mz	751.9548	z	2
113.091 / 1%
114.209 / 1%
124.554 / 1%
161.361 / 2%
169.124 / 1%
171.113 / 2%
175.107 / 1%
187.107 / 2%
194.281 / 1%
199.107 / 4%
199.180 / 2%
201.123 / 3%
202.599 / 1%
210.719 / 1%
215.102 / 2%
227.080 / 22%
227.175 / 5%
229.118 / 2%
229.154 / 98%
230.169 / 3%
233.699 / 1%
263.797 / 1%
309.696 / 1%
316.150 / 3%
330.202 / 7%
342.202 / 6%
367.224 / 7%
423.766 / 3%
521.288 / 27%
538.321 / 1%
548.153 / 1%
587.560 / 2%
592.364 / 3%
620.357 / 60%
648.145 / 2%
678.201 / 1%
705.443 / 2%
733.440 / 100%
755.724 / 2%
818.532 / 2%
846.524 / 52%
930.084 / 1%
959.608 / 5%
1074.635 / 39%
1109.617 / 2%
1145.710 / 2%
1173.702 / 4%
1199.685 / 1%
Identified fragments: y(2) (229.154); y(3) (330.202); b(2) (521.288); b(3) (620.357); b(4) (733.440); b(5) (846.524); b(6) (959.608); b(7) (1074.635); b(8) (1173.702); a(3) (592.364); a(4) (705.443); a(5) (818.532); a(8) (1145.710); internal TP-28 (171.113); internal DV-28 (187.107); internal TP (199.107); internal LL-28 (199.180); internal VT (201.123); internal DV (215.102); internal LL (227.175); internal LD (229.118); internal DVT (316.150); internal LLD (342.202)
Top candidate: [+304.2071]-TDVLLLDVTPL (0.99)
Chemical formula: C63[13C]7H120N12[15N]2O21
Error: +1.5 ppm
Share of listed intensity explained: 87%
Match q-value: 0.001
Source protein: Stress-70 protein, mitochondrial (Hspa9, P48721)
Species: Rattus norvegicus
Stretches of unproven order: T1-D2, P10-L11

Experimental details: Peptides were generated by digestion with trypsin. Instrument of acquisition: Orbitrap Exploris 480. Multiply charged fragments may be listed at their singly charged m/z, since the data were charge-deconvoluted.